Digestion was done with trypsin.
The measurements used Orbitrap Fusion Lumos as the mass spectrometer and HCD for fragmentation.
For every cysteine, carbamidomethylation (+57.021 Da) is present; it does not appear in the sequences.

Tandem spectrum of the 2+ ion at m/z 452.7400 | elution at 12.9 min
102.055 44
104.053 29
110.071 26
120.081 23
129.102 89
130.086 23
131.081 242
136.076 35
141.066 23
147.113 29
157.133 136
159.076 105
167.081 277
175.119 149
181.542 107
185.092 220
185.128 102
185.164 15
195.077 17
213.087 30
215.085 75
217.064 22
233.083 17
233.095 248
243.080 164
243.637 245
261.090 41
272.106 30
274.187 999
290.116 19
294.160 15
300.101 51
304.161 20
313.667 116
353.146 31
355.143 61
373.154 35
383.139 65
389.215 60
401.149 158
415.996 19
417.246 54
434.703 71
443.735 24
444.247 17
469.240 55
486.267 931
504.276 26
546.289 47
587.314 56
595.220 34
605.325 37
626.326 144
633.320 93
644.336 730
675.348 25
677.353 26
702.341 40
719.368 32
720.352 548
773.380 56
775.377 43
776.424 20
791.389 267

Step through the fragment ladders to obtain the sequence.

Precursor: m/z 452.7400; charge: 2+; neutral mass: 903.465 Da.

y series, C-terminal residue first, counted from water plus a proton (19.018):
y1 175.119: +156.101 = R
y2 304.161: +129.042 = E
y3 417.246: +113.085 = L/I
y4 546.289: +129.043 = E
y5 633.320: +87.031 = S
y6 720.352: +87.032 = S
y7 791.389: +71.037 = A
Intact peptide (MH+) less the final y ion: 113.08 = L/I

This spectrum was matched to LASSELER, which has a computed mass of 903.466 Da. Note that the steps do not separate L from I.

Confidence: near certain
Annotated peaks: 175.12 (y(1)), 304.16 (y(2)), 417.25 (y(3)), 546.29 (y(4)), 633.32 (y(5)), 720.35 (y(6)), 791.39 (y(7)), 185.13 (b(2)), 702.34 (y(6)-H2O), 773.38 (y(7)-H2O), 157.13 (a(2)), 443.74 (p-H2O 2+), 102.06 (E immonium)
Likely interfering peptide: EMGTPDVR, charge 2, m/z 452.71; its peaks: 261.09 (b(2)), 274.19 (y(2)), 389.22 (y(3)), 486.27 (y(4)), 587.31 (y(5)), 644.34 (y(6)), 775.38 (y(7))